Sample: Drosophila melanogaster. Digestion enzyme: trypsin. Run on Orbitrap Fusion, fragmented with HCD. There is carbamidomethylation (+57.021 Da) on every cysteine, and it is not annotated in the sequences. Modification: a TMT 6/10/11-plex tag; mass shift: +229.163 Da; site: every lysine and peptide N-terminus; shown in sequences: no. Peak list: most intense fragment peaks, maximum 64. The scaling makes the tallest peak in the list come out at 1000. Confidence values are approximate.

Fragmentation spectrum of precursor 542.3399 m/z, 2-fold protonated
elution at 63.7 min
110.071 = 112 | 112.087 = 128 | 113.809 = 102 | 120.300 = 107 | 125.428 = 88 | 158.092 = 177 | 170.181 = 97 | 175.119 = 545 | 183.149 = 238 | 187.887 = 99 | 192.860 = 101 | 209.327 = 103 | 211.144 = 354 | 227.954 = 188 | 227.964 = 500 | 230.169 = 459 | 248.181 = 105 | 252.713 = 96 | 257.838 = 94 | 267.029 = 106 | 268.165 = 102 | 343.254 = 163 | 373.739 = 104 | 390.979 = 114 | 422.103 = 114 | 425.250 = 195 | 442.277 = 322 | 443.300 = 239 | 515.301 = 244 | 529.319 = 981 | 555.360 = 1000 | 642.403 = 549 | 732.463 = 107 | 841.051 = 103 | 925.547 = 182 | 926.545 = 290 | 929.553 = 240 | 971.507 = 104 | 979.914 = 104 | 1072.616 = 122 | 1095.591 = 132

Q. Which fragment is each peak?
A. 175.119 y_1, 442.277 y_4, 555.360 y_5, 343.254 b_1, 529.319 b_3, 642.403 b_4, 158.092 y_1-NH3, 425.250 y_4-NH3, 183.149 int. IP-CO, 211.144 int. IP, 268.165 int. PLG, 112.087 Imm-R-NH3, 230.169 tag ion

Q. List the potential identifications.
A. LADIPLGR, probability 90%

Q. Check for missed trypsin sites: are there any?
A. None were missed.

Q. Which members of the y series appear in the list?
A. y1, y4 and y5.

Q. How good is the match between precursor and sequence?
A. Expected m/z 542.3398; deviation +0.2 ppm.